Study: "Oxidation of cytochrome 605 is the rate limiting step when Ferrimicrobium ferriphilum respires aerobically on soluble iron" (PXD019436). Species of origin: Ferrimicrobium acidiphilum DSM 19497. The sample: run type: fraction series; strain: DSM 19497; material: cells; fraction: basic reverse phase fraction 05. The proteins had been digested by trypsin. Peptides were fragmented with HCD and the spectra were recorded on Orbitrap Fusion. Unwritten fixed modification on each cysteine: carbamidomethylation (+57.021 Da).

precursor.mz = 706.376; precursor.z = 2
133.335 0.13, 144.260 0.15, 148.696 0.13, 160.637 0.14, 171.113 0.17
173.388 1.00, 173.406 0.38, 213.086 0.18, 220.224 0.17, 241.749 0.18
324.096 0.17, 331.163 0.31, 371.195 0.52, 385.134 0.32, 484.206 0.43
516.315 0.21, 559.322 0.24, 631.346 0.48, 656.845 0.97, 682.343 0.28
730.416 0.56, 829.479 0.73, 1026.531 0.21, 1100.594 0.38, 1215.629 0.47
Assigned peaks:
213.086 internal-PD
371.195 internal-GDVV
385.134 internal-PDGD
484.206 b5
516.315 y4
631.346 y5
656.845 y12^2
682.343 b7
730.416 y6
829.479 y7
1100.594 y10
1215.629 y11
Putative peptide: VPDGDVVVN(deam)DLIR (very strong)
Mods: deamidation on N9; Molecular formula: C61H102N16O22; Bond coverage: 8 of 12; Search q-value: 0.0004; Protein: Glutamate--tRNA ligase (gltX, A0A0D8FW12); Precursor neutral mass: 1410.737 Da; Order not shown by the fragments: G4-D5, D10-R13